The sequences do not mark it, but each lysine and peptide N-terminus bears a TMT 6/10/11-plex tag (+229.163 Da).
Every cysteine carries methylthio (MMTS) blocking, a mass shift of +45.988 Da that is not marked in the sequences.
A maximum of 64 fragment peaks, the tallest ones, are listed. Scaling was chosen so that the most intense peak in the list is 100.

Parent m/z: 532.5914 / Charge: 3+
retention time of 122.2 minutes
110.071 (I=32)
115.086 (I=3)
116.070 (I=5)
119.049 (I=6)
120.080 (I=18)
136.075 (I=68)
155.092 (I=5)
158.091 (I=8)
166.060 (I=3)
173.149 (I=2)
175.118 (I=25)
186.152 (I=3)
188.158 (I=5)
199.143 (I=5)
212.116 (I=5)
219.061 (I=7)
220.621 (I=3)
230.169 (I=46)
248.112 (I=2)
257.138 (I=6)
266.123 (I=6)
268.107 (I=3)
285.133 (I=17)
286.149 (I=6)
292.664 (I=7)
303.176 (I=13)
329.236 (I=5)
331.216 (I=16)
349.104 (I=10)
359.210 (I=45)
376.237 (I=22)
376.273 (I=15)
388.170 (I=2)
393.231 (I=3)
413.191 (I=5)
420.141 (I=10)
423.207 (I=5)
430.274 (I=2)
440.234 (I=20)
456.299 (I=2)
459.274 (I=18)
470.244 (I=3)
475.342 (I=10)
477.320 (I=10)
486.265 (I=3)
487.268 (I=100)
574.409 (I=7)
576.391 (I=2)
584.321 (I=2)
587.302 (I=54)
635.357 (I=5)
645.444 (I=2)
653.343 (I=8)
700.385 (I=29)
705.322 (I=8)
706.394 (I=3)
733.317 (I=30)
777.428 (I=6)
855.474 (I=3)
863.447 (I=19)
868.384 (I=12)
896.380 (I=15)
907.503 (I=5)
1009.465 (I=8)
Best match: EQPCYIFHQR [high]
Mods: only the fixed ones
Elemental formula: C68[13C]4H107N18[15N]O18S2
Calculated mass: 1594.7587 Da
Intensity explained: 76%
Species: Rattus norvegicus
Stretches of unproven order: none
Identified fragments: 175.118 -> y1+ | 303.176 -> y2+ | 440.234 -> y3+ | 220.621 -> y3++ | 587.302 -> y4+ | 700.385 -> y5+ | 863.447 -> y6+ | 413.191 -> y9+++ | 359.210 -> b1+ | 487.268 -> b2+ | 584.321 -> b3+ | 733.317 -> b4+ | 896.380 -> b5+ | 1009.465 -> b6+ | 158.091 -> y1-NH3+ | 286.149 -> y2-NH3+ | 423.207 -> y3-NH3+ | 470.244 -> b2-NH3+ | 331.216 -> a1+ | 459.274 -> a2+ | 705.322 -> a4+ | 868.384 -> a5+ | 257.138 -> int FH-CO | 266.123 -> int HQ | 285.133 -> int FH | 110.071 -> immonium H | 120.080 -> immonium F | 136.075 -> immonium Y | 230.169 -> cleaved tag

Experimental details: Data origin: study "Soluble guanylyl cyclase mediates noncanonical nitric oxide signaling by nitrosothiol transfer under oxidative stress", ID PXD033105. The study's record names Mus musculus and Rattus norvegicus. Protease for the digest: trypsin. Instrument used: Q Exactive HF.